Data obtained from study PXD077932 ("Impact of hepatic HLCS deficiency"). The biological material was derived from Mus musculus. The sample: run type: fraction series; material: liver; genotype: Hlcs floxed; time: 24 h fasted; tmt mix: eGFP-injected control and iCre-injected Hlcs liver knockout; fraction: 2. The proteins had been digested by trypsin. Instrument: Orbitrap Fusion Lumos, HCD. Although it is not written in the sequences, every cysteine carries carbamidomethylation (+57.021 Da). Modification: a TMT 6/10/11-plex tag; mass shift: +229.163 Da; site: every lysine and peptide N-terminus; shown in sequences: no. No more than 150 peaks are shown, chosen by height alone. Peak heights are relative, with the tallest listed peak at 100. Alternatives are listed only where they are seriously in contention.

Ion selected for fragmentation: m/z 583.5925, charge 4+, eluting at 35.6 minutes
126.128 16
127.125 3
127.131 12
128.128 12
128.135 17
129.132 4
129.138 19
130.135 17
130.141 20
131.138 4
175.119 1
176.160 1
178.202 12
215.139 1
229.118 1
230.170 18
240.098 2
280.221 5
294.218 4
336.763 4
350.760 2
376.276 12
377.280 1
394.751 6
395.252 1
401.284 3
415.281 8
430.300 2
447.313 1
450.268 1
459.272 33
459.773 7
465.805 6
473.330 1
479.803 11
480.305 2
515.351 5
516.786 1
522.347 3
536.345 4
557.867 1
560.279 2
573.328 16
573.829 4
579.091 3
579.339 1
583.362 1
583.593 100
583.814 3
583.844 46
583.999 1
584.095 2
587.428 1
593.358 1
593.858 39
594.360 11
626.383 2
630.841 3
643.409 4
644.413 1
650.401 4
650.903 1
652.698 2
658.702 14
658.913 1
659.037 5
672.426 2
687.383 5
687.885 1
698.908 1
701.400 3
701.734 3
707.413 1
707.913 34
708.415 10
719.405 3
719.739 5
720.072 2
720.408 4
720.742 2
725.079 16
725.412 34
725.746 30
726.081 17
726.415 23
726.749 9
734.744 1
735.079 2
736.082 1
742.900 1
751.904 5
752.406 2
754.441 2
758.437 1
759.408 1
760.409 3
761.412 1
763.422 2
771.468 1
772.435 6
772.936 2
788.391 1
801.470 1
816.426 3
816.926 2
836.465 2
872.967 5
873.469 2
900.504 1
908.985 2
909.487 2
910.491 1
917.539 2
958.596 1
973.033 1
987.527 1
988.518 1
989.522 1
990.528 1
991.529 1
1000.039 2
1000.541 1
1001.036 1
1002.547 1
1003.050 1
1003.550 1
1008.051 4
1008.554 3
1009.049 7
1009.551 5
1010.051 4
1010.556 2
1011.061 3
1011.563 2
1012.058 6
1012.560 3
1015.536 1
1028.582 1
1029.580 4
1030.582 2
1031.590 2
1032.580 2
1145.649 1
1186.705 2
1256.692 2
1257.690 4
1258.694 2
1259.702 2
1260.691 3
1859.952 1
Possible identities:
1) KLEELDLDEQQRK	0.99
Modified residues: only the fixed ones
Molecular formula: C93[13C]12H178N23[15N]3O32
Theoretical neutral mass: 2330.3414 Da
Bonds covered: 11 of 12
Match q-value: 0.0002
Observed mass: 2330.341 Da
Residues the ladder does not order: Q11-R12
Fragment assignments: {"583.593": "precursor 4+", "583.844": "precursor 4+ isotope", "593.858": "b6 2+", "707.913": "b8 2+", "459.272": "y5 2+", "130.141": "reporter", "129.138": "reporter", "230.170": "intact tag", "128.135": "reporter", "130.135": "reporter", "573.328": "y7 2+", "126.128": "reporter", "127.131": "reporter", "376.276": "y1", "128.128": "reporter", "479.803": "b4 2+", "594.360": "b6 2+ isotope", "708.415": "b8 2+ isotope", "415.281": "b3 2+", "459.773": "y5 2+ isotope", "394.751": "y4 2+", "772.435": "b9 2+", "751.904": "y10 2+", "687.383": "y9 2+", "872.967": "y12 2+", "515.351": "y2-NH3", "573.829": "y7 2+ isotope", "643.409": "y3-NH3", "650.401": "b7 2+", "536.345": "b5 2+", "131.138": "reporter", "294.218": "b1 2+", "129.132": "reporter", "630.841": "y8 2+", "579.091": "precursor-H2O 4+", "816.426": "y11 2+", "127.125": "reporter", "816.926": "y11 2+ isotope", "350.760": "b2 2+", "873.469": "y12 2+ isotope", "752.406": "y10 2+ isotope", "480.305": "b4 2+ isotope", "584.095": "precursor 4+ 2nd isotope", "836.465": "b10 2+", "1186.705": "b6", "652.698": "b12 3+", "917.539": "y5", "772.936": "b9 2+ isotope", "579.339": "precursor-NH3 4+", "687.885": "y9 2+ isotope", "516.786": "y6 2+", "1015.536": "y6-NH3", "1145.649": "y7", "698.908": "b8-H2O 2+", "587.428": "b1", "650.903": "b7 2+ isotope", "958.596": "b4", "742.900": "y10-H2O 2+", "395.252": "y4 2+ isotope", "771.468": "y4-NH3", "450.268": "y5-H2O 2+", "377.280": "y1 isotope", "644.413": "y3-NH3 isotope", "229.118": "int. LD"}